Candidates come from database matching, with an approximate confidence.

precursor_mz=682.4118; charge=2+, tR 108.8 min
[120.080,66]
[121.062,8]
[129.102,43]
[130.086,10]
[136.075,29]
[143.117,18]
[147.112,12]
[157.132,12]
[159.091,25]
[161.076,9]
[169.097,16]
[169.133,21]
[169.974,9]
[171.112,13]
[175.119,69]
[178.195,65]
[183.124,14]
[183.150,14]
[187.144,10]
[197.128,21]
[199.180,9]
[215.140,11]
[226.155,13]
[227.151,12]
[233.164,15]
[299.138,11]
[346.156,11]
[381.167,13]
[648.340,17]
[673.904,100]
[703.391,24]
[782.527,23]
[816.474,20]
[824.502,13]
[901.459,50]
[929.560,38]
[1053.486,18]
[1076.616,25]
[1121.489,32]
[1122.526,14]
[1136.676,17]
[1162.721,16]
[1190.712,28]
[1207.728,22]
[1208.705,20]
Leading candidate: RALAQYLLFLR
Est. probability: 0.99
Molecular formula: C65H106N18O14 | Precursor error: -3.3 ppm | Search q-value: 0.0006 | Species: Homo sapiens | Stretches of unproven order: L3-Q5
Fragment annotation:
m/z 120.08: Imm-F
m/z 136.08: Imm-Y
m/z 175.12: y1
m/z 673.90: precursor-NH3^2
m/z 703.39: b6
m/z 816.47: b7
m/z 824.50: y6
m/z 929.56: b8
m/z 1076.62: b9
m/z 1136.68: y9
m/z 1190.71: y10-NH3
m/z 1207.73: y10

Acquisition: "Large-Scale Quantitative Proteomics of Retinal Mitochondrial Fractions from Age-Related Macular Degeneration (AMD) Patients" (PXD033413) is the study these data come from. The specimen is from Homo sapiens. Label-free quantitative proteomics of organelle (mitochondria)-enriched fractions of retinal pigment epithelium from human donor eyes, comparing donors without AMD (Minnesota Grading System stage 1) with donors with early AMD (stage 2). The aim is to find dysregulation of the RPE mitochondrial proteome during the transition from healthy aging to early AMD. Recorded for this sample: material: retinal pigment epithelium, organelle-enriched fraction; clinical group: early AMD (Minnesota Grading System stage 2). The proteins had been digested by trypsin. Data were collected on Orbitrap Fusion Lumos.